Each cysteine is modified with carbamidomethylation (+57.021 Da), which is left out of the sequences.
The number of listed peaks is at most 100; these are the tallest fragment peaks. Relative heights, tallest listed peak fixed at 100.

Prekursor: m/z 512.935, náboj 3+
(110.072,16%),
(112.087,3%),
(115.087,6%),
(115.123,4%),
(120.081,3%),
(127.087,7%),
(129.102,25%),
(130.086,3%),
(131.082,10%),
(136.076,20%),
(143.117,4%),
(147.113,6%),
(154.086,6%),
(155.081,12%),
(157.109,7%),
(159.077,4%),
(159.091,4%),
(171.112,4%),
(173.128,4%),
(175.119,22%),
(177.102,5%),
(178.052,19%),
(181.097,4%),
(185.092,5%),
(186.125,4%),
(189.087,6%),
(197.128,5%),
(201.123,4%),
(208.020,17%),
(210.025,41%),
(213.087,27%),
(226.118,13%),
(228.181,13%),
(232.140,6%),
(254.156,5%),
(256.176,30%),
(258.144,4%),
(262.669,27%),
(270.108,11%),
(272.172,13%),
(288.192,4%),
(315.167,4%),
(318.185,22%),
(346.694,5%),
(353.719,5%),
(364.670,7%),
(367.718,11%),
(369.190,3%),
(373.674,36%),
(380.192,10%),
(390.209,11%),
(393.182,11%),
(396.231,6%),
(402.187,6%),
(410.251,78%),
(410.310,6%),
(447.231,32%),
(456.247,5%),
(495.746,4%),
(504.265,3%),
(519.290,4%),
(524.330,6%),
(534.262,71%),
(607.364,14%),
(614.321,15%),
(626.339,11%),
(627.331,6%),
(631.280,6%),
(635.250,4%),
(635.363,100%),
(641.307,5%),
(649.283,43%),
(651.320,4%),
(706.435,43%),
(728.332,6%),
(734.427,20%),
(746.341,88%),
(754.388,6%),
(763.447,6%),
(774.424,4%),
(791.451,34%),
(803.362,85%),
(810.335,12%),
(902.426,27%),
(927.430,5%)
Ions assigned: b6 = 635.363; y8 = 746.341; y9 = 803.362; b4 = 410.251; y6 = 534.262; y7 = 649.283; a7 = 706.435; y8 2+ = 373.674; b8 = 791.451; y5 = 447.231; b2 = 256.176; y10 = 902.426; int. PD = 213.087; b6 2+ = 318.185; y1 = 175.119; b7 = 734.427; a6 = 607.364; a2 = 228.181; int. PQ = 226.118; int. PG = 155.081; y4 = 390.209; int. GPD = 270.108; b7 2+ = 367.718; y9-H2O 2+ = 393.182; int. PGPQ = 380.192; int. GT-CO = 131.082; int. PG-CO = 127.087; y1-H2O = 157.109; y8-H2O 2+ = 364.670; y2 = 232.140; y9 2+ = 402.187; y8-H2O = 728.332; y7-H2O = 631.280; b8 2+ = 396.231; int. VP = 197.128; int. PD-CO = 185.092; b5 2+ = 254.156; y14 2+ = 641.307; b8-NH3 = 774.424; int. GT = 159.077; imm R-NH3 = 112.087
Rank 1: RVPGPQVGPDSGGTGR, 0.99
Modifications: none
Elemental formula: C63H105N23O22
Monoisotopic mass: 1535.7805 Da
Backbone bonds with an ion: 12 of 15
Neutral mass: 1535.783 Da

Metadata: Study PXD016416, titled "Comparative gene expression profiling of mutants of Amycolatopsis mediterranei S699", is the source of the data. The biological source of the sample is Amycolatopsis mediterranei S699. Experimental condition: material: cells. The proteins had been digested by trypsin. The mass spectrometer was Q Exactive.